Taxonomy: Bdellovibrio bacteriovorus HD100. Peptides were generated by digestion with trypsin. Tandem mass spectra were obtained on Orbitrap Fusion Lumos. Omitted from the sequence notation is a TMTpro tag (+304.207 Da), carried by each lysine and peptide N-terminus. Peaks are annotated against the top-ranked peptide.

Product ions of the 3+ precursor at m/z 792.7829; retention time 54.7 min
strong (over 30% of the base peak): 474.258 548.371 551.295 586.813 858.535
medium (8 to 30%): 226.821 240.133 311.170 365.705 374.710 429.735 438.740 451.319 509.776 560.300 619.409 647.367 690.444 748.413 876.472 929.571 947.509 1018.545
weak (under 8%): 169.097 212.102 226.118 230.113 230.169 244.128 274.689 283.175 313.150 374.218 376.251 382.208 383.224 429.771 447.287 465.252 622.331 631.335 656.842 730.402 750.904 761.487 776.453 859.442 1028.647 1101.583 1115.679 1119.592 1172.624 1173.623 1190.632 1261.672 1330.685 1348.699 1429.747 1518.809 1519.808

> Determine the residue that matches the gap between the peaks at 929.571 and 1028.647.
Observed difference: 99.076. Matching residue: valine (V). Residue mass: 99.068.

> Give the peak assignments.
{"169.10": "AP internal", "212.10": "TQ-H2O internal", "226.12": "AAT-H2O internal", "230.11": "TQ internal", "240.13": "APA internal", "244.13": "AAT internal", "274.69": "y2^2", "311.17": "APAA internal", "376.25": "b1", "429.77": "y6^2", "447.29": "b2", "451.32": "y1", "548.37": "y2", "619.41": "y3", "647.37": "b4", "690.44": "y4", "730.40": "b5-H2O", "748.41": "b5", "761.49": "y5", "858.54": "y6", "859.44": "b6-NH3", "876.47": "b6", "929.57": "y7", "947.51": "b7", "1018.55": "b8", "1028.65": "y8", "1101.58": "b9-H2O", "1115.68": "y9", "1119.59": "b9", "1172.62": "b10-H2O", "1173.62": "b10-H2O iso1", "1190.63": "b10", "1261.67": "b11", "1330.69": "b12-H2O", "1348.70": "b12", "1429.75": "b13-H2O", "1518.81": "b14", "1519.81": "b14 iso1"}

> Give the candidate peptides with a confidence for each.
  AAAETQAATAASVAPAAAPK 99%

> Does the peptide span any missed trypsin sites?
No, none.